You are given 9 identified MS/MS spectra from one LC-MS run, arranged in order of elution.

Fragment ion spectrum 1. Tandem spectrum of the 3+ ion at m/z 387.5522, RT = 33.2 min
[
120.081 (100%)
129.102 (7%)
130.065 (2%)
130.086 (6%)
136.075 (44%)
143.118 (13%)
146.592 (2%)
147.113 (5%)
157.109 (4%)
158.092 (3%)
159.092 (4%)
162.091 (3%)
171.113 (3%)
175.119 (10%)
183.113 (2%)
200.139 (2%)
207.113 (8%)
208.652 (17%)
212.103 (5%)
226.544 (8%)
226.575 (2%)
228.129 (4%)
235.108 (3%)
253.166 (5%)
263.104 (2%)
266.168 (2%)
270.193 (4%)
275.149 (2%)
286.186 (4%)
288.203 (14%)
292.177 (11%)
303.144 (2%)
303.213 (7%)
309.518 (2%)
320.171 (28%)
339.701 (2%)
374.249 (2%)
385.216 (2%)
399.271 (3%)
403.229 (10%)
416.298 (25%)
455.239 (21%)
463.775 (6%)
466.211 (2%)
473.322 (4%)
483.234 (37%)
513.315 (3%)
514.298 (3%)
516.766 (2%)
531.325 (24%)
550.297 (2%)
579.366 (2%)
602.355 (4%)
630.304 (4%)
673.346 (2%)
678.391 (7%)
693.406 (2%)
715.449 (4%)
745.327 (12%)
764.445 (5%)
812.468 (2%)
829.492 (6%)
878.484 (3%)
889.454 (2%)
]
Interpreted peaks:
120.081,immonium F
175.119,y1
207.113,a2
303.213,y2
829.492,y7
463.775,y8²⁺
286.186,y2-NH3
715.449,y6
602.355,y5
157.109,y1-H2O
473.322,y4
235.108,b2
158.092,y1-NH3
374.249,y3
309.518,y8³⁺
812.468,y7-NH3
Suggested sequence: FSPNLEVAKR 0.99
Mods: none
Chemical formula: C52H85N15O15
Theoretical neutral mass: 1159.6350 Da
Error: -0.2 ppm
Matched intensity: 31%
Measured neutral mass: 1159.635 Da

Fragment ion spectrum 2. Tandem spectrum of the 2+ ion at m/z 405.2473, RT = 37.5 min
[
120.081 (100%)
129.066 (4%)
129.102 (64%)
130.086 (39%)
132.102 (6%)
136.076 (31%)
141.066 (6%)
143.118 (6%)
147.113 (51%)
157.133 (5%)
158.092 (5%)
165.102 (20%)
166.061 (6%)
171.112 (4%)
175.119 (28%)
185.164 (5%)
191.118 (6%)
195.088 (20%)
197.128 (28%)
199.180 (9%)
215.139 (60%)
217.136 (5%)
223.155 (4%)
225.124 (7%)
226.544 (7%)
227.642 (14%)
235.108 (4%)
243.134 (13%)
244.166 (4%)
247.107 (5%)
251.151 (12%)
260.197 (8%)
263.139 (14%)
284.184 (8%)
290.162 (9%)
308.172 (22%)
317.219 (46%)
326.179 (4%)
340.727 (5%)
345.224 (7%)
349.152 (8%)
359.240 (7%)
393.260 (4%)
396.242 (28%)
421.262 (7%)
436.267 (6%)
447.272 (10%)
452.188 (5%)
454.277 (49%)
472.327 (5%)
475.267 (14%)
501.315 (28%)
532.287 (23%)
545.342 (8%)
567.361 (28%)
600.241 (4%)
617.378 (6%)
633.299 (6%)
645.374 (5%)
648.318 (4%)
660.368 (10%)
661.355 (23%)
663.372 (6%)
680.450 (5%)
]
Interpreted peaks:
129.102,y1-H2O
215.139,a2
147.113,y1
454.277,y4
317.219,y3
130.086,y1-NH3
396.242,precursor-H2O²⁺
567.361,y5
532.287,b5-H2O
308.172,int IHG
195.088,int HG
475.267,b4-H2O
227.642,y4²⁺
243.134,b2
251.151,int IH
260.197,y2
284.184,y5²⁺
225.124,b2-H2O
143.118,int GL-CO
436.267,y4-H2O
645.374,b6-H2O
680.450,y6
340.727,y6²⁺
171.112,int GL
223.155,int IH-CO
Suggested sequence: ELIHGLK 0.99
Mods: none
Chemical formula: C37H64N10O10
Theoretical neutral mass: 808.4807 Da
Error: -0.8 ppm
Matched intensity: 54%
Measured neutral mass: 808.480 Da

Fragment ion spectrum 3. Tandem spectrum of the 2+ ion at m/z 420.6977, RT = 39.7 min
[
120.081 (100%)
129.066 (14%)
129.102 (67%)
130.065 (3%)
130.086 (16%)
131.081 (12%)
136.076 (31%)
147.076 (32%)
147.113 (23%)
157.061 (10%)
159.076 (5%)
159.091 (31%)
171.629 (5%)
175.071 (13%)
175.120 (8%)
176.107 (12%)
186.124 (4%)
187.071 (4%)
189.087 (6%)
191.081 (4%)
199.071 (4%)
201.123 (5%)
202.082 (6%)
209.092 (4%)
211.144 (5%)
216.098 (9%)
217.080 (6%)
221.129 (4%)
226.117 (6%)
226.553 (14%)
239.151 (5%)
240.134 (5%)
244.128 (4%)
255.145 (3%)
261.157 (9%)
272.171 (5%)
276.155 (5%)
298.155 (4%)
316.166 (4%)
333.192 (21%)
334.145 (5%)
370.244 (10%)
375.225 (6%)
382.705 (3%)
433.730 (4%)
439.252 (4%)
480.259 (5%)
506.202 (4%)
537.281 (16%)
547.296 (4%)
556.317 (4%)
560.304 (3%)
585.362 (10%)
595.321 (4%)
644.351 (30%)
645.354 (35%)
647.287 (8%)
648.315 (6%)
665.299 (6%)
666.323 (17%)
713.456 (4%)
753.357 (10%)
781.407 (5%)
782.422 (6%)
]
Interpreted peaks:
120.081,immonium F
129.102,y1-H2O
147.076,a2
159.091,immonium W
147.113,y1
333.192,y2
666.323,y5
130.086,y1-NH3
537.281,y4
175.071,b2
157.061,b2-H2O
753.357,y6
648.315,y5-H2O
189.087,int SE-CO
217.080,int SE
480.259,y3
159.076,int EG-CO
199.071,int SE-H2O
187.071,int EG
316.166,y2-NH3
Suggested sequence: SSEGFWK 0.99
Mods: none
Chemical formula: C39H53N9O12
Theoretical neutral mass: 839.3814 Da
Error: -0.6 ppm
Matched intensity: 54%
Measured neutral mass: 839.381 Da

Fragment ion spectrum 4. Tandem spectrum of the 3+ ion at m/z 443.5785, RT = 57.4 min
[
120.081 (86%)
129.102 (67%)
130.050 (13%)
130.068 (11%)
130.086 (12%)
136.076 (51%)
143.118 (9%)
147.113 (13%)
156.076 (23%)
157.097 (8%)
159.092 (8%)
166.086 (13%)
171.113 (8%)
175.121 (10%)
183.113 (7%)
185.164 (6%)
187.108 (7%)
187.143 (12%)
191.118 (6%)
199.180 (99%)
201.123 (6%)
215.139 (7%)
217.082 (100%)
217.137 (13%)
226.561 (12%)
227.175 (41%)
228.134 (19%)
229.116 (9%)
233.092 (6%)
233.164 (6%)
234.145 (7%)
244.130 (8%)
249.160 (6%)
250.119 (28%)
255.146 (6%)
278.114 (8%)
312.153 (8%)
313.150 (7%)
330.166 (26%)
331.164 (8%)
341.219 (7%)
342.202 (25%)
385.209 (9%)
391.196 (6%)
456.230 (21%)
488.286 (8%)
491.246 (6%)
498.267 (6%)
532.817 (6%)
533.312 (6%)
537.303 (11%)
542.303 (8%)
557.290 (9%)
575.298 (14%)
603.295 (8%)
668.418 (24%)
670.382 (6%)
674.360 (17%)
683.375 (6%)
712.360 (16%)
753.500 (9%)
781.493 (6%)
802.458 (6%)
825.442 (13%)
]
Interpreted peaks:
199.180,a2
136.076,immonium Y
227.175,b2
156.076,y1
712.360,y6
825.442,y7
341.219,b3
255.146,y2
498.267,y4
391.196,int LNY
491.246,int YLDV
Suggested sequence: ILNYLDVDKVH 0.90
Mods: none
Chemical formula: C61H97N15O18
Theoretical neutral mass: 1327.7136 Da
Error: +0.1 ppm
Matched intensity: 26%
Measured neutral mass: 1327.714 Da

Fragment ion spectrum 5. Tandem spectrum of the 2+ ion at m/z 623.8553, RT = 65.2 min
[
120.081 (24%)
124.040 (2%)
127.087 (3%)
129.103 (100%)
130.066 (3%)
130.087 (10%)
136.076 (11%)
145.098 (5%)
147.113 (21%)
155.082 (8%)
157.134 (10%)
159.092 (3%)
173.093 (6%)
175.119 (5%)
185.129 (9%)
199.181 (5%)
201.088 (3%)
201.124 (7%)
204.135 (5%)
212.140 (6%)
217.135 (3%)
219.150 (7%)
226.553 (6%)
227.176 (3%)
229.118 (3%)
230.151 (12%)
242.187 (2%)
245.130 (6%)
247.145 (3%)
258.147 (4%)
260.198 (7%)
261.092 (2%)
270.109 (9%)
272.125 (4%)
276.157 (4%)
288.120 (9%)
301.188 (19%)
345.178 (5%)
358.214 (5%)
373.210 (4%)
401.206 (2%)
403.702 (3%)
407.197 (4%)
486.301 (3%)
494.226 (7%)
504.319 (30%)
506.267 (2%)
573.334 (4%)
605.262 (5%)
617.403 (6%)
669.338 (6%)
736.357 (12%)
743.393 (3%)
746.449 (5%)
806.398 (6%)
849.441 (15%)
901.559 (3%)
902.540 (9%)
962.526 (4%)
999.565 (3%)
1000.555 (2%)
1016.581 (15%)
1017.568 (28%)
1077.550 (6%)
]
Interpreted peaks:
129.103,y1-H2O
504.319,y4
1017.568,y9
120.081,immonium F
147.113,y1
230.151,b2
130.087,y1-NH3
902.540,y8
260.198,y2
212.140,b2-H2O
617.403,y5
345.178,b3
746.449,y6
358.214,int LPF
272.125,int DGV
573.334,y10²⁺
743.393,b7
999.565,y9-H2O
242.187,y2-H2O
Suggested sequence: TKDGVQ[+0.9840]LPFLK 0.99
Mods: deamidation on Q6
Chemical formula: C58H95N13O17
Theoretical neutral mass: 1245.6969 Da
Error: -0.7 ppm
Matched intensity: 52%
Measured neutral mass: 1245.696 Da

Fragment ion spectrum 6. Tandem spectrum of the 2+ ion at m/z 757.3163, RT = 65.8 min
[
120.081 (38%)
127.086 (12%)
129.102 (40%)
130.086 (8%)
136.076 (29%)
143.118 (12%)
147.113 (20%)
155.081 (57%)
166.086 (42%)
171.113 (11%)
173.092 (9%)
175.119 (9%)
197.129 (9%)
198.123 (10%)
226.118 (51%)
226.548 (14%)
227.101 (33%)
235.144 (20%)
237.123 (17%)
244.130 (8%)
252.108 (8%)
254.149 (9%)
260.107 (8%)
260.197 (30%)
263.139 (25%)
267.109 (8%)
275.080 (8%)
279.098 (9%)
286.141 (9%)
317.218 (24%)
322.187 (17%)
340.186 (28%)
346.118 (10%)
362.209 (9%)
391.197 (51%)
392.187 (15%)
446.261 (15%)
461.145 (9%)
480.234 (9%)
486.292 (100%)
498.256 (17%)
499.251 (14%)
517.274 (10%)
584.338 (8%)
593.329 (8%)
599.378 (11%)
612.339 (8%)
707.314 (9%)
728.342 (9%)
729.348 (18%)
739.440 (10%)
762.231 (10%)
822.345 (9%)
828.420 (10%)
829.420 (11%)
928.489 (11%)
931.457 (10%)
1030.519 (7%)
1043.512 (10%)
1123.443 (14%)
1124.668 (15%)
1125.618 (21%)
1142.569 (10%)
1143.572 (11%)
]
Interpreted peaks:
391.197,y4
226.118,int PGA
166.086,y1
120.081,immonium F
136.076,immonium Y
263.139,b2
235.144,a2
237.123,y2
1123.443,b10
346.118,int C[+57.0215]NA
362.209,b3
461.145,int C[+57.0215]NAD
707.314,b6
822.345,b7
Suggested sequence: YVVC[+57.0215]NADEGDPGAF 0.99
Mods: carbamidomethylation on C4
Chemical formula: C65H92N16O24S
Theoretical neutral mass: 1512.6191 Da
Error: -0.7 ppm
Matched intensity: 30%
Measured neutral mass: 1512.618 Da

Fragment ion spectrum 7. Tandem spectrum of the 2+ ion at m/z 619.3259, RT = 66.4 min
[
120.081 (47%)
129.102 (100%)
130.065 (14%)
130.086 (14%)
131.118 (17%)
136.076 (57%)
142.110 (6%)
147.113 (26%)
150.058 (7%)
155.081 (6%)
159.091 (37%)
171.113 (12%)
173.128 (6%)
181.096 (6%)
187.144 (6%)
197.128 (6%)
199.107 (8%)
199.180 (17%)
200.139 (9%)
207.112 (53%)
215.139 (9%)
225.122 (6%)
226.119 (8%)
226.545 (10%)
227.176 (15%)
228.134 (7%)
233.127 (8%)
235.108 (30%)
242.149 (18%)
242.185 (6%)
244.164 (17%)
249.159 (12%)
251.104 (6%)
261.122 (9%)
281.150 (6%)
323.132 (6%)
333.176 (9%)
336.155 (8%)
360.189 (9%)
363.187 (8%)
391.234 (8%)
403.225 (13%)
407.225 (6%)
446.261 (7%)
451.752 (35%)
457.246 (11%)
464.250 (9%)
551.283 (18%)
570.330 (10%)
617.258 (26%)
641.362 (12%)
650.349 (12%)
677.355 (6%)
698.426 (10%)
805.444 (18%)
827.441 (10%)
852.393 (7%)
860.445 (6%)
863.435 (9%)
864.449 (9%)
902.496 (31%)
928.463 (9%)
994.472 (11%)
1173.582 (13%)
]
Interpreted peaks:
136.076,immonium Y
207.112,a2
120.081,immonium F
451.752,y8²⁺
902.496,y8
235.108,b2
805.444,y7
403.225,y7²⁺
457.246,int PPYV
570.330,int PPYVI
698.426,int PPYVIK
360.189,int PYV
333.176,y3
336.155,b3
446.261,y4
Suggested sequence: SFTPPYVIKAD 0.98
Mods: none
Chemical formula: C59H88N12O17
Theoretical neutral mass: 1236.6390 Da
Error: -1.4 ppm
Matched intensity: 36%
Measured neutral mass: 1236.637 Da

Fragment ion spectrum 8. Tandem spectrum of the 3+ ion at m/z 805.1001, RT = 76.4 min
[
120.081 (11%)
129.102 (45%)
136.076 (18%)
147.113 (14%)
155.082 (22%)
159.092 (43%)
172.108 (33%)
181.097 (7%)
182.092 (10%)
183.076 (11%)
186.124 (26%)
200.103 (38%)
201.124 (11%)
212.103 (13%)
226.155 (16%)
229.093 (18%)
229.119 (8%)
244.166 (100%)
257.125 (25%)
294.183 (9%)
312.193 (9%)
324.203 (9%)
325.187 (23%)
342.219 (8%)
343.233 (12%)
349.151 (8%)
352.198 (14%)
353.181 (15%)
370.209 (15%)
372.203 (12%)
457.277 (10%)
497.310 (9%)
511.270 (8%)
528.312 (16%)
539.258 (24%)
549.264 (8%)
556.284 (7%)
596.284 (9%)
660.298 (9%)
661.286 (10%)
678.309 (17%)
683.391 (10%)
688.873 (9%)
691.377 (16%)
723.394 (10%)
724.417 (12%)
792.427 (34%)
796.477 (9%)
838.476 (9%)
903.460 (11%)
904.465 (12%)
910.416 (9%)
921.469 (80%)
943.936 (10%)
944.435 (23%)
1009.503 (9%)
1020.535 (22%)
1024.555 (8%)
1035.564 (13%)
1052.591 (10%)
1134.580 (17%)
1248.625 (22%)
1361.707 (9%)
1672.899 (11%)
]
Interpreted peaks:
244.166,y2
921.469,y8
129.102,y1-H2O
159.092,immonium W
200.103,b2
792.427,y7
172.108,a2
186.124,int GK
257.125,b3
539.258,b5-NH3
1020.535,y9
1248.625,y11
229.093,int NN
136.076,immonium Y
1134.580,y10
528.312,y5
691.377,y6
226.155,y2-H2O
370.209,b4
353.181,b4-NH3
352.198,b4-H2O
147.113,y1
1035.564,b10-NH3
904.465,y8-H2O isotope
372.203,int WGK
343.233,y3
903.460,y8-H2O
201.124,int VE-CO
183.076,b2-NH3
1672.899,y15
182.092,b2-H2O
1052.591,b10
457.277,y4
723.394,b7-H2O
688.873,b13-NH3²⁺
294.183,int PTL-H2O
596.284,b6-NH3
1361.707,y12
312.193,int PTL
229.119,int VE
349.151,int YAN
556.284,b5
Suggested sequence: QAGLWGKPTLINNVETYANVPK 0.99
Mods: none
Chemical formula: C110H173N29O32
Theoretical neutral mass: 2412.2801 Da
Error: -0.7 ppm
Matched intensity: 77%
Measured neutral mass: 2412.278 Da

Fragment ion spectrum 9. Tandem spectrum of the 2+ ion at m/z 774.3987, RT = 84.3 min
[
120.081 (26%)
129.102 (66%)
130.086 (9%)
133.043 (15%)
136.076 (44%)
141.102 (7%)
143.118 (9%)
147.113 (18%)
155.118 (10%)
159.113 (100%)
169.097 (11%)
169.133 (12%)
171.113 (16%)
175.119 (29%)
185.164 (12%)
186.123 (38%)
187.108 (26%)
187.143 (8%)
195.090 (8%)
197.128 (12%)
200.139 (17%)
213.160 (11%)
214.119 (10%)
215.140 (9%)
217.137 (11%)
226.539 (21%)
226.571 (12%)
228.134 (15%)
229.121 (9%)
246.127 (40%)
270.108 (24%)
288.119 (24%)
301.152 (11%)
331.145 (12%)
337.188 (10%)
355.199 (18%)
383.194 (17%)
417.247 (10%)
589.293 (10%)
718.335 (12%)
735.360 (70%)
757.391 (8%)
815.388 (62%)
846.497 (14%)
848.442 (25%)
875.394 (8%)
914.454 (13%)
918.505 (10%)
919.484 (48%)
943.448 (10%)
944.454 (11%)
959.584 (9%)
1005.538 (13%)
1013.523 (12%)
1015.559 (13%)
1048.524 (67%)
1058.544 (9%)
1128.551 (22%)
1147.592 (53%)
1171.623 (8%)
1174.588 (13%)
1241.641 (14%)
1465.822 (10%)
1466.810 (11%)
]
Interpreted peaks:
735.360,y6
1048.524,y9
1147.592,y10
919.484,y8
175.119,y1
120.081,immonium F
848.442,y7
288.119,b3
270.108,b3-H2O
383.194,b4-H2O
718.335,y6-NH3
Suggested sequence: EGTIVEALPNAMFR 0.99
Mods: none
Chemical formula: C68H110N18O21S
Theoretical neutral mass: 1546.7814 Da
Error: +1.0 ppm
Matched intensity: 30%
Measured neutral mass: 1546.783 Da

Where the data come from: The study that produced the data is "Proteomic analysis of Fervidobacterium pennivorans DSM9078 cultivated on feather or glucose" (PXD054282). Sampled organism(s): Fervidobacterium pennivorans DSM 9078. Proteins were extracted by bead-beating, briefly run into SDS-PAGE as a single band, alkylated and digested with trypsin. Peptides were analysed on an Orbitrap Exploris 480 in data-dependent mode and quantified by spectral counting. Recorded for this sample: strain: DSM 9078; genome: CP003260. Digestion enzyme: trypsin. Spectra from Orbitrap Exploris 480.